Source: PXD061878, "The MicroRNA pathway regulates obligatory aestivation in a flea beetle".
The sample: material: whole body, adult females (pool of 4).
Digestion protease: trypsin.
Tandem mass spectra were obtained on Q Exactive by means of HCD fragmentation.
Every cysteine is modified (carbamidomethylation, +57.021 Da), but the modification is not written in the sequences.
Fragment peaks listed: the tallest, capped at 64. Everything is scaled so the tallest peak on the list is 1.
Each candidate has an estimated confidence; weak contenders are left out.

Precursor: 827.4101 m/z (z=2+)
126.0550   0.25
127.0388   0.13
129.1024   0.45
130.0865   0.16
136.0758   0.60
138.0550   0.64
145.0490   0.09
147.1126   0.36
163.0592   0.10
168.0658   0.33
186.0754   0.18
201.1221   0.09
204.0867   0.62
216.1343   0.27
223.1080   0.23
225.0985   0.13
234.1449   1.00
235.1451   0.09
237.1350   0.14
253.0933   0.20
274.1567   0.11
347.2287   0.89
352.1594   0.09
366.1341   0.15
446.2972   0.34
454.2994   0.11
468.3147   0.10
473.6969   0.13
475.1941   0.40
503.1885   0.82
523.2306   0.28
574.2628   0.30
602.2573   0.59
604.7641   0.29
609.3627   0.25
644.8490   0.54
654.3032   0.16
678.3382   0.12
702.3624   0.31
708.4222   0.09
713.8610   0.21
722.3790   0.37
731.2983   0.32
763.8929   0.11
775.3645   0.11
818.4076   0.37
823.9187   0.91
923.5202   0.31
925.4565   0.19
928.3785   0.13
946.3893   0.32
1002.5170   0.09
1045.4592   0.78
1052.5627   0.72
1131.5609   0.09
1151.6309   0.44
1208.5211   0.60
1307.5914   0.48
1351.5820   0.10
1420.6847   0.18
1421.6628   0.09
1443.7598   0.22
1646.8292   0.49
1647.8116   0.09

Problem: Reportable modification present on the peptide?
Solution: None to report.

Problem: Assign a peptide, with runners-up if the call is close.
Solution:
#1 SYDHVESQVYVLSK (99%)

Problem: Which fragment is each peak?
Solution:
y1 147.1126
y2 234.1449
y3 347.2287
y4 446.2972
y5 609.3627
y6 708.4222
y8 923.5202
y9 1052.5627
y10 1151.6309
y11^2+ 644.8490
y12^2+ 702.3624
b4 503.1885
b5 602.2573
b6 731.2983
b8 946.3893
b8^2+ 473.6969
b9 1045.4592
b9^2+ 523.2306
b10 1208.5211
b10^2+ 604.7641
b11 1307.5914
b11^2+ 654.3032
b12 1420.6847
y1-H2O 129.1024
y1-NH3 130.0865
y2-H2O 216.1343
b8-H2O 928.3785
a2 223.1080
a4 475.1941
a5 574.2628
p-H2O^2+ 818.4076
int. LS 201.1221
int. DH-CO 225.0985
int. HV 237.1350
int. DH 253.0933
int. DHV 352.1594
immonium Y 136.0758

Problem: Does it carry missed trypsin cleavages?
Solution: No site was missed.

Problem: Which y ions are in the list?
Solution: y1, y2, y3, y4, y5, y6, y8, y9, y10, y11 and y12.